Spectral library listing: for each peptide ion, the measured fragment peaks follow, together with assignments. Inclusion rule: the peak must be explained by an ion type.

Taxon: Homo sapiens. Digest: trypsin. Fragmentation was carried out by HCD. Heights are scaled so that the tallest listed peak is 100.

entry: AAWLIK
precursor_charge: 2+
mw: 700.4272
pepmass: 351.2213
MZ: [115.087,129.103,130.086,143.082,147.113,159.091,242.186,258.124,260.197,271.669,272.176,300.171,329.160,371.207,373.282,413.254,414.250,442.244,559.361,630.397]
RelativeIntensity: [56,30,11,32,24,24,4,9,37,5,19,31,12,5,30,6,3,3,100,23]
ann: ["a2","y1-H2O","y1-NH3","b2","y1","immonium W","y2-H2O","internal AW","y2","y4-NH3²⁺","internal WL-CO","internal WL","b3","internal AWL","y3","internal WLI","a4","b4","y4","y5"]
Match probability: 85%
Close rivals: AAWLLK, 10%